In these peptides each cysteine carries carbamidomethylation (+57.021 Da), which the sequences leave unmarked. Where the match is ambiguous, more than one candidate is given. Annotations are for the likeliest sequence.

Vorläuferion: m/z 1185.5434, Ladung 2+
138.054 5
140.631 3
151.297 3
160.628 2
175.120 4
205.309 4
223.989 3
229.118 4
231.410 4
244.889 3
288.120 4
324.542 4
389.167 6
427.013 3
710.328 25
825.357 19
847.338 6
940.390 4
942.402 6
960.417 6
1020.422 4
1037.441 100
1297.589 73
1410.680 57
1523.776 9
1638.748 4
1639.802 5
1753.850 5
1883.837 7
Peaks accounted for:
y1 +R	175.120
y5	710.328
y6 +D	825.357
y7 +D	940.390
y8 +P	1037.441
y10 +IF	1297.589
y11 +L	1410.680
y12 +L	1523.776
b4	389.167
b8	847.338
b9 +L	960.417
y8-NH3	1020.422
b9-H2O	942.402
internal-EV	229.118
internal-TGE	288.120
Top candidate: TTGEVEDDLLIFPDDCEFVR (90%)
Modifications: only the fixed ones
Elemental formula: C103H156N24O38S
Monoisotopic mass: 2369.0733 Da
Error: -0.4 ppm
Matched intensity: 85%
Bond coverage: 9 of 19
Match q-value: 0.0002
Neutral mass: 2369.072 Da
Stretches of unproven order: T1-E4, V5-D8, I11-F12, C16-V19

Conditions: The study's record names Spodoptera frugiperda and Trichoplusia ni. Recorded for this sample: strain: High Five; material: cells; extract: tryptic peptides, high pH reversed-phase prefractionated; method: MaxQuant Andromeda peak list, HCD FTMS. Digestion was done with trypsin. The peak lists were processed by MaxQuant, which moves fragments of known charge to their 1+ m/z.